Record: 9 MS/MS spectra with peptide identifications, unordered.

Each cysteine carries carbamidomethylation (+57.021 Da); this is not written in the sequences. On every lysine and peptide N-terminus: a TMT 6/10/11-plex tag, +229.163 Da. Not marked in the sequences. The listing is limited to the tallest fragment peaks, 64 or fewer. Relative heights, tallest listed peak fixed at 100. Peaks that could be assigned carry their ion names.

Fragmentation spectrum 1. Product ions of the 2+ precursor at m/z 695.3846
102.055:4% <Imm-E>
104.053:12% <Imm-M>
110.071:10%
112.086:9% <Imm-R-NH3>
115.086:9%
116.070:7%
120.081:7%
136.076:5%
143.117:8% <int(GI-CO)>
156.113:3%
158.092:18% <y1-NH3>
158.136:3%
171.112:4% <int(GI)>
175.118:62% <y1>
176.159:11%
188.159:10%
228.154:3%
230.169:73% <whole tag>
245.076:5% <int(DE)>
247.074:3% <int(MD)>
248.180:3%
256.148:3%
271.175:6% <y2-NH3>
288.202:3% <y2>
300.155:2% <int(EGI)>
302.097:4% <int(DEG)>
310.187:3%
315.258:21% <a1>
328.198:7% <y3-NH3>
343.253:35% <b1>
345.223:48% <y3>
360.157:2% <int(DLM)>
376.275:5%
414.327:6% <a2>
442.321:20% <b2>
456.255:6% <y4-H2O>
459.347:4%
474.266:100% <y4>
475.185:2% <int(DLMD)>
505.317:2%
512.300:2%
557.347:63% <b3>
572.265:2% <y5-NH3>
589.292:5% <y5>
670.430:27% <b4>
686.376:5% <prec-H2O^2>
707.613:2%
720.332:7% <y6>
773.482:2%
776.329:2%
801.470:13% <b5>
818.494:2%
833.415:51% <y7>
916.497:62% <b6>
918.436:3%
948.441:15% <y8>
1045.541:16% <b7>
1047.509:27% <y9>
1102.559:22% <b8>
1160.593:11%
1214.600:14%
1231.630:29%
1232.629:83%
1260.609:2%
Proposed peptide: LVDLMDEGIR (confidence 0.99)
Elemental formula: C57[13C]4H105N14[15N]O19S

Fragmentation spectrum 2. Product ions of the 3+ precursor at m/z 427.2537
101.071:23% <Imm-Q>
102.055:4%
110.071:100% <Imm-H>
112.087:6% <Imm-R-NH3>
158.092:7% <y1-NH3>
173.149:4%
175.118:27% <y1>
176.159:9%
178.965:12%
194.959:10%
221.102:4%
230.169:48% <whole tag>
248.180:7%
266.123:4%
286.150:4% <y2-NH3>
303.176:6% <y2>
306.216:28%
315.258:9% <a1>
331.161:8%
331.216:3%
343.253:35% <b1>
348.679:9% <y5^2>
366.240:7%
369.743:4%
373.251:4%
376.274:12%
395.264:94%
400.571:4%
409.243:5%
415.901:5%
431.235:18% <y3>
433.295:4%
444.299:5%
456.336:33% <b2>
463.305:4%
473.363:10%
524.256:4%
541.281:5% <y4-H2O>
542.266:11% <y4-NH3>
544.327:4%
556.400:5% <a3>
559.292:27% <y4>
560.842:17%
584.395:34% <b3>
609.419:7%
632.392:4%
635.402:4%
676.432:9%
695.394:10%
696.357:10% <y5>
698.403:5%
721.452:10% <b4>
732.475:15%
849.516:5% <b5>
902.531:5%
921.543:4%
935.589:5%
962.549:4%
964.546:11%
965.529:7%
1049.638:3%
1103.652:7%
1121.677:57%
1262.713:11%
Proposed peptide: LIQHQQQR (confidence 0.99)
Elemental formula: C52[13C]4H95N18[15N]O15

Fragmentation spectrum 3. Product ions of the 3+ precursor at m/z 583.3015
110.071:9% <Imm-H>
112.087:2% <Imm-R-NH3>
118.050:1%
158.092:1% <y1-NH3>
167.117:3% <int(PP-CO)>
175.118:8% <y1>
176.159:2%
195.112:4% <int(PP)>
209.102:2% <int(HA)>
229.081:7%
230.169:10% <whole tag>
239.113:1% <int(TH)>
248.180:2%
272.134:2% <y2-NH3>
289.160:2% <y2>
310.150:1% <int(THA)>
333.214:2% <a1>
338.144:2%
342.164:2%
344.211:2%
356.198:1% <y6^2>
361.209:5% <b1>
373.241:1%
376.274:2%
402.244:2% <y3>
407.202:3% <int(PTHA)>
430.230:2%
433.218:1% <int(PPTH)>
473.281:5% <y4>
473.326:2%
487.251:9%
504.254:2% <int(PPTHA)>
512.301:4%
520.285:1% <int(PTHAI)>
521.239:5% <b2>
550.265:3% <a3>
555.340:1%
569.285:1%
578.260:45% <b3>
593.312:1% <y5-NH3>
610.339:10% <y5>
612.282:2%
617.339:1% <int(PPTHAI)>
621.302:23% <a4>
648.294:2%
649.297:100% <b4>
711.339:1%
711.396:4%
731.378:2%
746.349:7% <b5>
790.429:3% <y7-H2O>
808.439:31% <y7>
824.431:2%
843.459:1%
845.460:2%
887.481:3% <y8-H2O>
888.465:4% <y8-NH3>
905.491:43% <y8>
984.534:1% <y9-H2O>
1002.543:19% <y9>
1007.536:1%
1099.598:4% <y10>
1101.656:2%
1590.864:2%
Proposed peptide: MCGAPPPPTHAINR (confidence 0.99)
Elemental formula: C72[13C]4H123N22[15N]O20S2

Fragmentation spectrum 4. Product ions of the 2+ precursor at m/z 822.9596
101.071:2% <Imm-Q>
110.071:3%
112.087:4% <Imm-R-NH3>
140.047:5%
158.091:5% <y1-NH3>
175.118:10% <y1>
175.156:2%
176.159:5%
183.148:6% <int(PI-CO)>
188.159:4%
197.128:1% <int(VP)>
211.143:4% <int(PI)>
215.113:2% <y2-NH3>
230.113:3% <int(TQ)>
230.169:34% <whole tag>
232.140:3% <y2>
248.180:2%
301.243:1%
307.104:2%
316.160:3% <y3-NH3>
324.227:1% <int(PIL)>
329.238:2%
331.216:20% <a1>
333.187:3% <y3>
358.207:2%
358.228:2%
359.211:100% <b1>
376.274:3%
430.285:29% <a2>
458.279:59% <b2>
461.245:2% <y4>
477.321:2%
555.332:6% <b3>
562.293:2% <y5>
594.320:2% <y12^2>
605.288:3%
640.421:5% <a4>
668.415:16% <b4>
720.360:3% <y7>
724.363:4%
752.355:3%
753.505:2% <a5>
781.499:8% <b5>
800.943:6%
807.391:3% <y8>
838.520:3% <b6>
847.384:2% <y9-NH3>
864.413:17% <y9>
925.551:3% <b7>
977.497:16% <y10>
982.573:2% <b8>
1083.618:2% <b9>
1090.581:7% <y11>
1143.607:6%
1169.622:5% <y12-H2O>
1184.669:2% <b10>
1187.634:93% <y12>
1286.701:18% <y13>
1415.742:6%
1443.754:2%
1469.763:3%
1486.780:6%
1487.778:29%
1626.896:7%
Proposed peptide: EVPILGSGTTQTGR (confidence 0.99)
Elemental formula: C67[13C]4H122N19[15N]O24

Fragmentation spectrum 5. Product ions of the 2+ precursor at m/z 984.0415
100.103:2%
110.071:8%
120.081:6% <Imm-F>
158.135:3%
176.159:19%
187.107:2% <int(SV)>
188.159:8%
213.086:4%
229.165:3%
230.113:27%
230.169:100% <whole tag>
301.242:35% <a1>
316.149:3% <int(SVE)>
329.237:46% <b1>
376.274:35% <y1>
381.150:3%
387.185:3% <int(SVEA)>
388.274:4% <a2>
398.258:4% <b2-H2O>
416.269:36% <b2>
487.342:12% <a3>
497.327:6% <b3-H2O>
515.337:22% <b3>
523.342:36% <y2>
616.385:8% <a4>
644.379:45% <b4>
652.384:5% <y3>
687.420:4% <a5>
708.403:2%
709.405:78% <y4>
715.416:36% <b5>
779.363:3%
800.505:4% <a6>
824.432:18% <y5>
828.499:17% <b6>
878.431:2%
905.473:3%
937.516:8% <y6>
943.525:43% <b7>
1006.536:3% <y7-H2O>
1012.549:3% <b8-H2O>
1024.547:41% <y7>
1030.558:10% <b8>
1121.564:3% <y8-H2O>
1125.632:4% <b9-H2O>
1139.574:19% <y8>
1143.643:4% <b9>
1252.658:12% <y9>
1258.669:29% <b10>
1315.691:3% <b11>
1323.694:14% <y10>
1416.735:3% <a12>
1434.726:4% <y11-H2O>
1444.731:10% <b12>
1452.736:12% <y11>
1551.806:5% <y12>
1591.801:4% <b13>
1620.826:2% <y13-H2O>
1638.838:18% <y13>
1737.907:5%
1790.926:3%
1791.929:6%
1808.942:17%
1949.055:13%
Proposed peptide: VSVEALDSLDGEFK (confidence 0.99)
Elemental formula: C82[13C]8H145N17[15N]2O29

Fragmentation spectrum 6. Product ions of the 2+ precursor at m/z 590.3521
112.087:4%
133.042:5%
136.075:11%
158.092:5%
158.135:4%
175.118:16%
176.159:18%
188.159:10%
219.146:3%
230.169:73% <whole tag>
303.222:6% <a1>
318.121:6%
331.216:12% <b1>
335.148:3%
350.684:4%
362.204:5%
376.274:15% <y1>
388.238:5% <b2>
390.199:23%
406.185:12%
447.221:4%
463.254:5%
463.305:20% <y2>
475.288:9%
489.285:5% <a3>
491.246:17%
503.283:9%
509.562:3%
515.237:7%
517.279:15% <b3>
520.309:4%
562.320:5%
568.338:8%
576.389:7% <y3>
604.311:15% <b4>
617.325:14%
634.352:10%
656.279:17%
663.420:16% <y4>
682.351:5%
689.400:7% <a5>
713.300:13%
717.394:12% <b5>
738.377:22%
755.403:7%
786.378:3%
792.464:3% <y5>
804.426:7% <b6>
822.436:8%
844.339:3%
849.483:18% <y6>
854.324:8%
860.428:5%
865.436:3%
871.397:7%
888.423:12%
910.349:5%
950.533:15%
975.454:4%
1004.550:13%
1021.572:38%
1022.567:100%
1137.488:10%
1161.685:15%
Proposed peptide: TGESISK (confidence 0.99)
Elemental formula: C45[13C]8H92N10[15N]2O17

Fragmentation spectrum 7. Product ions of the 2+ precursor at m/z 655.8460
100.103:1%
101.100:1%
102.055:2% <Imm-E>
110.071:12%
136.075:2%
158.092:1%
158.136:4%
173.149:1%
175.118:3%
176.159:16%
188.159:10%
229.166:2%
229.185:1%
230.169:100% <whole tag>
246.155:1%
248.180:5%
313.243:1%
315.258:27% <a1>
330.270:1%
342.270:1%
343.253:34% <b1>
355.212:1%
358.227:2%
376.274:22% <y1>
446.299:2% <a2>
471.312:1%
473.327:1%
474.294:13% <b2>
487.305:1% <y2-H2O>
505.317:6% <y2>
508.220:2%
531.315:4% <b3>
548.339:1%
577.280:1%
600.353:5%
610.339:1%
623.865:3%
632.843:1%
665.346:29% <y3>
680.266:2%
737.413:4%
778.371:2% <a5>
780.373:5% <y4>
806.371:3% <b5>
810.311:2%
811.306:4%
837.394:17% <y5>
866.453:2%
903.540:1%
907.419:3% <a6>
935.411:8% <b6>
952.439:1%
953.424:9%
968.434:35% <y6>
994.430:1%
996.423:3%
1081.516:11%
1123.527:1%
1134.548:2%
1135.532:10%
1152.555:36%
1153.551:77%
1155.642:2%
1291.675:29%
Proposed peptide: IMGDCEK (confidence 0.99)
Elemental formula: C49[13C]8H97N11[15N]2O17S2

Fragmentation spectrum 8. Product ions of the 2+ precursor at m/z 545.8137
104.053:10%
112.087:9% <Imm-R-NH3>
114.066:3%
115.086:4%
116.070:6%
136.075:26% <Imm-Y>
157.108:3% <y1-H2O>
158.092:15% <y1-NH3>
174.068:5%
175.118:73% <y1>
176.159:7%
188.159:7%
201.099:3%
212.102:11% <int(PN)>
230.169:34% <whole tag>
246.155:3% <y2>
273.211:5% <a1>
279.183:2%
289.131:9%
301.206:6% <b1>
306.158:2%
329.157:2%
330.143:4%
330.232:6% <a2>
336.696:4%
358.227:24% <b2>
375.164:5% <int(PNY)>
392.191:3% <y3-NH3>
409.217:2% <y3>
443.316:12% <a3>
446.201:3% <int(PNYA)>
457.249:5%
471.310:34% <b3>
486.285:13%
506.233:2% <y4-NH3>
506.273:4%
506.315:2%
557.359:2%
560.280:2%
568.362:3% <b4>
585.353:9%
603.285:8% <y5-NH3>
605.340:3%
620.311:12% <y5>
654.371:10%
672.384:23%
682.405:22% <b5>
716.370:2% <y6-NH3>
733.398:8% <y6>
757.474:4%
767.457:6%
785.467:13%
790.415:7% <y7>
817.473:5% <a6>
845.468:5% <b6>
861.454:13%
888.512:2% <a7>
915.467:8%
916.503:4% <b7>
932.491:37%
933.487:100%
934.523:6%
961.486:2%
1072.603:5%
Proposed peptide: AGIPNYAR (confidence 0.99)
Elemental formula: C46[13C]4H80N13[15N]O13

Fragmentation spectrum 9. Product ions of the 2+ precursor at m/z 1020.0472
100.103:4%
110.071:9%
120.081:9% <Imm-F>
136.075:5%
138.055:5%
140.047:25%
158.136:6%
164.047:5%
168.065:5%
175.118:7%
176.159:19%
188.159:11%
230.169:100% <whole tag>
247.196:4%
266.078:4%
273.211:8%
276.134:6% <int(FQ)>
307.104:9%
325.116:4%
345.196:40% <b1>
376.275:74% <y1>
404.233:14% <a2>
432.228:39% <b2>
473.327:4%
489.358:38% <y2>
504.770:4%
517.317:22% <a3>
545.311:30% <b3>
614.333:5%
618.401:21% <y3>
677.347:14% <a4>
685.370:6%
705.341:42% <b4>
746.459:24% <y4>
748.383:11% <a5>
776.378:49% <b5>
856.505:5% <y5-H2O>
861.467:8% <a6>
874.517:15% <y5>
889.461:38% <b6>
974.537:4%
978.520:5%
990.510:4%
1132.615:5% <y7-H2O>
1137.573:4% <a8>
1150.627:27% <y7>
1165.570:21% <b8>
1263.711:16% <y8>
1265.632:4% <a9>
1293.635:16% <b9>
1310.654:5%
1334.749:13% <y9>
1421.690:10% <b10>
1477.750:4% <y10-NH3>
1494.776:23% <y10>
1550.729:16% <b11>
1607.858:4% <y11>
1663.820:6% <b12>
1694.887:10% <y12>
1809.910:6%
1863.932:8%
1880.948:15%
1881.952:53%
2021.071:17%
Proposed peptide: DSICALEFQQELK (confidence 0.99)
Elemental formula: C84[13C]8H149N19[15N]2O28S

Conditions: Sample from Nematostella vectensis. Digested with trypsin. Run on Q Exactive.